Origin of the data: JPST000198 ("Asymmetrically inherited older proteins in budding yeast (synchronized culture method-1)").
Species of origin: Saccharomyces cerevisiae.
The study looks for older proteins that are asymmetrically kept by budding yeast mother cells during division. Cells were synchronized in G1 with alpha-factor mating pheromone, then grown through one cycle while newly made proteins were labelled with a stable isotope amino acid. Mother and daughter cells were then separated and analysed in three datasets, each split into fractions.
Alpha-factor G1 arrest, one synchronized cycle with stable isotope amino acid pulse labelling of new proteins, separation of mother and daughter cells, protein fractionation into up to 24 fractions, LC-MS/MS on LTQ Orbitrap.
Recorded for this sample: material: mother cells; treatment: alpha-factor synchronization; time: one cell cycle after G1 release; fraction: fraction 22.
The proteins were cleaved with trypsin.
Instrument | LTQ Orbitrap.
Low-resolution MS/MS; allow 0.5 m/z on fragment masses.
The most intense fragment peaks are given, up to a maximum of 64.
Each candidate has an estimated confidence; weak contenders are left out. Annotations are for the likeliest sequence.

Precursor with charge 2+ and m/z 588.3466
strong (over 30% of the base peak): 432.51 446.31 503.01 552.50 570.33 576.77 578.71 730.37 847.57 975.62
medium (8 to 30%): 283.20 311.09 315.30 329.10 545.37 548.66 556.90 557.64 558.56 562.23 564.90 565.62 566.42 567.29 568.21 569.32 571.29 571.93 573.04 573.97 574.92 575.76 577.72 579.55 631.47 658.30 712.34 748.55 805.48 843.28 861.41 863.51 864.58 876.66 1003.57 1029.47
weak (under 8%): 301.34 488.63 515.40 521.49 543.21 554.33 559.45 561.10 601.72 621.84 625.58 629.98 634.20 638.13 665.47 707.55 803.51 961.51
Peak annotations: y3 +PAK (315.30), y4 +M (446.31), y5 +V (545.37), y7 +FI (805.48), y8 +A (876.66), y9 +V (975.62), b6 (631.47), b7 +V (730.37), b8 +M (861.41)
Best hit: TVVAFIVMPAK
Probability: 99%
PTMs: none
Formula: C56H94N12O13S
Calculated monoisotopic mass: 1174.6784 Da
Cleavages seen: 6 of 10
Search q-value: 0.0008
Organism: Saccharomyces cerevisiae
Precursor neutral mass: 1174.679 Da
Stretches of unproven order: T1-V2, F5-I6, P9-K11